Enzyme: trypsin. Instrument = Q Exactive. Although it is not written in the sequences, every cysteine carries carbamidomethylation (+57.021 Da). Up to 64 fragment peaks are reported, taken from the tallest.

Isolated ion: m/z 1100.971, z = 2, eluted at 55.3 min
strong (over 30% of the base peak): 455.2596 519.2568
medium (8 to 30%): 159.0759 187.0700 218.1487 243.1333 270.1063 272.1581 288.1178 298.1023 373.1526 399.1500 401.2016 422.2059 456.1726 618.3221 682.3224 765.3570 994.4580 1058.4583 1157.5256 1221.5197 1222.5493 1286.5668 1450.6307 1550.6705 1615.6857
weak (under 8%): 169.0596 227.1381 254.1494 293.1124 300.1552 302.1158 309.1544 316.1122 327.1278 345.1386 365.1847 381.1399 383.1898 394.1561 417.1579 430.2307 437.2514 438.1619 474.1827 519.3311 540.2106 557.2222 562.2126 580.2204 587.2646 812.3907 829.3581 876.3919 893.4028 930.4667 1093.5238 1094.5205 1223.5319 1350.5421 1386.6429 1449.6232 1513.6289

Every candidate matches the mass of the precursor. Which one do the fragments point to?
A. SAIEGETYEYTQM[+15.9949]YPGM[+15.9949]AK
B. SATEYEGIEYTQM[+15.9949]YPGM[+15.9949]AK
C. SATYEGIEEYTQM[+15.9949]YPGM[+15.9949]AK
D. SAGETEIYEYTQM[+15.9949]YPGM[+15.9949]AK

A
Count the b and y ions that match: 13 for A, 9 for B, 9 for C and 11 for D.

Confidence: very high
Fragment matches:
* 159.0759 = b2
* 218.1487 = y2
* 254.1494 = b3-H2O
* 270.1063 = internal-GET-H2O
* 272.1581 = b3
* 288.1178 = internal-GET
* 298.1023 = internal-EGE-H2O
* 300.1552 = internal-IEG
* 302.1158 = internal-PGM[+15.9949]
* 316.1122 = internal-EGE
* 365.1847 = y3
* 373.1526 = internal-PGM[+15.9949]A
* 383.1898 = b4-H2O
* 394.1561 = internal-ETY
* 401.2016 = b4
* 417.1579 = internal-EGET
* 422.2059 = y4
* 438.1619 = internal-YEY-H2O
* 455.2596 = y5-CH4SO
* 456.1726 = internal-YEY
* 519.2568 = y5
* 540.2106 = internal-YTQM[+15.9949]
* 557.2222 = internal-TYEY
* 587.2646 = b6
* 618.3221 = y6-CH4SO
* 682.3224 = y6
* 765.3570 = y7-CH4SO
* 829.3581 = y7
* 994.4580 = y9-CH4SO
* 1058.4583 = y9
* 1157.5256 = y10-CH4SO
* 1221.5197 = y10
* 1286.5668 = y11-CH4SO
* 1449.6232 = y12-CH4SO
* 1450.6307 = y12-CH4SO+i
* 1513.6289 = y12
* 1550.6705 = y13-CH4SO